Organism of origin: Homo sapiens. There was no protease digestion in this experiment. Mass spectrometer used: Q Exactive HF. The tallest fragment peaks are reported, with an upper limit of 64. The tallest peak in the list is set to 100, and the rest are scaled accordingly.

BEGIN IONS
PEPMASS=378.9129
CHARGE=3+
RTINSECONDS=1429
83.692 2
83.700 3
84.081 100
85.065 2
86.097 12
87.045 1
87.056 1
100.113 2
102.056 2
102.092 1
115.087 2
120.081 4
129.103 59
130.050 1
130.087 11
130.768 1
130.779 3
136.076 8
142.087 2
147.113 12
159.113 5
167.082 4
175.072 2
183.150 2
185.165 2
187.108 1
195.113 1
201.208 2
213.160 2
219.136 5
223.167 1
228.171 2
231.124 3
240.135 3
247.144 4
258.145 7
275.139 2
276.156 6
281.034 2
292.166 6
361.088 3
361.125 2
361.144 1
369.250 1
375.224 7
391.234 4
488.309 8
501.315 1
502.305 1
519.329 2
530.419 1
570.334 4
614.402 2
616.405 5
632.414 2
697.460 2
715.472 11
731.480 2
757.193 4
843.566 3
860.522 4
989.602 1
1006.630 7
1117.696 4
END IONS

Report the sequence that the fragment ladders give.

Precursor at m/z 378.9129 and 3+, hence neutral mass 1133.717 Da.

The y series goes from the C-terminus, and its starting value is water plus a proton (19.018):
y1 147.113: +128.095 = K
y2 276.156: +129.043 = E
y3 375.224: +99.068 = V
y4 488.309: +113.085 = L/I
y5 616.405: +128.096 = K
y6 715.472: +99.067 = V
y7 843.566: +128.094 = K
y8 1006.630: +163.064 = Y
Spacing between the final y ion and MH+: 128.09 = K

The b-ion series, read from the N-terminus, with a start of 1.007 (one proton):
b2 292.166: +291.159 = a gap that fits K + Y (order open)
b4 519.329: +227.163 = a gap that fits K + V (order open)

Record: peptide KYKVKLVEK, matched; mass 1133.717 Da, calculated. The masses do not tell L from I, so that choice is not read from the ladders.

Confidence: 99%
Fragment matches: 84.081 Imm-K-NH3 | 86.097 Imm-L/I | 102.056 Imm-E | 129.103 y1-H2O | 130.087 y1-NH3 | 136.076 Imm-Y | 147.113 y1 | 258.145 y2-H2O | 275.139 b2-NH3 | 276.156 y2 | 292.166 b2 | 375.224 y3 | 391.234 int. YKV | 488.309 y4 | 501.315 b4-H2O | 502.305 b4-NH3 | 519.329 b4 | 616.405 y5 | 697.460 y6-H2O | 715.472 y6 | 843.566 y7 | 989.602 y8-NH3 | 1006.630 y8